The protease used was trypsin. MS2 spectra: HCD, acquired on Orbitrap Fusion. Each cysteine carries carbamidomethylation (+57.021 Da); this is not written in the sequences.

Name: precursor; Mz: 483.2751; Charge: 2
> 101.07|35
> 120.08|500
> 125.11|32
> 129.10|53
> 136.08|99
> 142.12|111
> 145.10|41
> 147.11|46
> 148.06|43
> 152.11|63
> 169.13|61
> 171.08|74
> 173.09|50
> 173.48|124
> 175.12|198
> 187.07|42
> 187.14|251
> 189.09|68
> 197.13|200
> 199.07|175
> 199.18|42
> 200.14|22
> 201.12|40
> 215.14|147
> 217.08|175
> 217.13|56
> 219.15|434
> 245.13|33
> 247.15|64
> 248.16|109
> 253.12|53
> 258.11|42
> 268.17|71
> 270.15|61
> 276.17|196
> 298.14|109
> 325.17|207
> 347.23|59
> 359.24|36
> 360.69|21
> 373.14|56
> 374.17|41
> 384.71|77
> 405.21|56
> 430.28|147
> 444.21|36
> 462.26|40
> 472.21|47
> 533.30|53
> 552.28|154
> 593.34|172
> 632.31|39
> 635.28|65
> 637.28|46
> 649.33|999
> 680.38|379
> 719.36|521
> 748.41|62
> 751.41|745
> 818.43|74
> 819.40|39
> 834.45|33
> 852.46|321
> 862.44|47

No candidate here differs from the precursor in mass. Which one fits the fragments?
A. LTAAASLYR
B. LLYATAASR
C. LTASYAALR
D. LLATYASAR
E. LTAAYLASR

Answer: C
Ion types: b and y; matched: 5 for A, 2 for B, 8 for C, 2 for D and 5 for E.

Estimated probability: 0.99
Annotated peaks: 751.41 is y_7, 680.38 is y_6, 852.46 is y_8, 187.14 is a_2, 197.13 is b_2-H2O, 175.12 is y_1, 593.34 is y_5, 430.28 is y_4, 215.14 is b_2, 136.08 is imm(Y), 268.17 is b_3-H2O, 359.24 is y_3, 834.45 is y_8-H2O